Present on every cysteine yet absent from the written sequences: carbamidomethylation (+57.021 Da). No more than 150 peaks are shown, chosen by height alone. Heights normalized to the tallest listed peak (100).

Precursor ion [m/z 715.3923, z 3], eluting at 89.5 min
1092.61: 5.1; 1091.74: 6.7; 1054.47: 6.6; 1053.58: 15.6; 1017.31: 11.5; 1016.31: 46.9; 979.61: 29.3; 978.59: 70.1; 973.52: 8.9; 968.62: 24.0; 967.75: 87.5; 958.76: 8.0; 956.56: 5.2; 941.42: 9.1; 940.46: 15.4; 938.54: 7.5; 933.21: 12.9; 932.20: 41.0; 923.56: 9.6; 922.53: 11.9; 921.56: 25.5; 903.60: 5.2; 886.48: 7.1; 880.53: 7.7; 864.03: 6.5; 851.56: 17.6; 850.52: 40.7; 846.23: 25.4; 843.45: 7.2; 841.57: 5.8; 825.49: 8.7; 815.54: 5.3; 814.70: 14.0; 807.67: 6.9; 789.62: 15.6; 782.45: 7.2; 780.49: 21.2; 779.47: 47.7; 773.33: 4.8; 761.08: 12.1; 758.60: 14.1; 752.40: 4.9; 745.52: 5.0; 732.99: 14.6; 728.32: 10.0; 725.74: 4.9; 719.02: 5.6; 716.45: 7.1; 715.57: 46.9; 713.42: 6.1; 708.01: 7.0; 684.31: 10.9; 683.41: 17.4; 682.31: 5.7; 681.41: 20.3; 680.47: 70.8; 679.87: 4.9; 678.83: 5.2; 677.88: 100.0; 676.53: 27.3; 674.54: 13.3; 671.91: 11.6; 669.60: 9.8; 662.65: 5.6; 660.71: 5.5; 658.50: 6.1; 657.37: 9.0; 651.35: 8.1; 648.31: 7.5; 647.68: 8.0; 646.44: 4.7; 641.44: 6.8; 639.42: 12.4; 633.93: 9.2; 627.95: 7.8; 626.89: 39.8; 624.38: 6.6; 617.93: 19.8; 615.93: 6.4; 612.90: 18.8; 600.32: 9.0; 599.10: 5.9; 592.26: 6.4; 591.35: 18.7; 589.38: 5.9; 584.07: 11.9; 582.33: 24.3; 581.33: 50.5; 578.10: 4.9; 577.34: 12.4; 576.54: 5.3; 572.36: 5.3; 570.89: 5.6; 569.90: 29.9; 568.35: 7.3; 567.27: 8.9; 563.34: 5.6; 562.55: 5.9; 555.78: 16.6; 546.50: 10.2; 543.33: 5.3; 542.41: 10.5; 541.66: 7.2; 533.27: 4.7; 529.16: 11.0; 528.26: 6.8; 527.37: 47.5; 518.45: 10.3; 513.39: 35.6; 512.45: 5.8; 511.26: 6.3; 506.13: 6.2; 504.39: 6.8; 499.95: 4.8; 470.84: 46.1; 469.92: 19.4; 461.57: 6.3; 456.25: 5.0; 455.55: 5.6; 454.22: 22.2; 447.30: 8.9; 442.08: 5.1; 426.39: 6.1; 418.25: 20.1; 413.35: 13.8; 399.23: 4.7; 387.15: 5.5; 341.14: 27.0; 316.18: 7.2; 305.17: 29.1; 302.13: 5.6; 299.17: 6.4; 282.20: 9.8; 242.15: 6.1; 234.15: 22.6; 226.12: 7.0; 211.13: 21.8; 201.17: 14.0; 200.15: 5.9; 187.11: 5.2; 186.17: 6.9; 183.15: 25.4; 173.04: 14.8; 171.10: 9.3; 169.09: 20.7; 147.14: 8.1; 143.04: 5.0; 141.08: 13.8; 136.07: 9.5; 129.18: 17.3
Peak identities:
136.07  immonium Y
147.14  y1
183.15  a2
211.13  b2
234.15  y2
282.20  b3
305.17  y3
418.25  y4
454.22  b5
469.92  b10(2+)
518.45  b11-18(2+)
527.37  b11(2+)
546.50  y11(2+)
567.27  b6
581.33  y5
582.33  y5 iso1
584.07  b12(2+)
624.38  b7
674.54  b15-18(2+)
677.88  y21(3+)
680.47  y6
681.41  y6 iso1
683.41  b15(2+)
732.99  b16(2+)
752.40  b8
761.08  y15(2+)
779.47  y7
780.49  y7 iso1
782.45  b17(2+)
789.62  y16(2+)
846.23  y17(2+)
850.52  y8
851.56  y8 iso1
921.56  y9
922.53  y9 iso1
932.20  y19(2+)
938.54  b10
967.75  y20(2+)
978.59  y10
979.61  y10 iso1
1016.31  y21(2+)
1053.58  b11
1054.47  b11 iso1
1091.74  y11
1092.61  y11 iso1
Ranking:
  IPAGDLGKGEDIGAAVVYLASK (prob. 99%)
Molecular formula: C96H158N24O31; Theoretical neutral mass: 2143.1525 Da; Share of listed intensity explained: 51%; Backbone bonds with an ion: 19 of 21; Precursor neutral mass: 2143.155 Da; Order not shown by the fragments: G4-D5, G9-E10

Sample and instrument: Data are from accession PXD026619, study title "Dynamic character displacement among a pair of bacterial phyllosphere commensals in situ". Species in the dataset: Rhizobium sp. Leaf68 and Sphingomonas sp. Leaf257. Proteolytic enzyme: trypsin. Which instrument and fragmentation? Orbitrap Fusion and HCD. Low-resolution MS/MS; allow 0.5 m/z on fragment masses.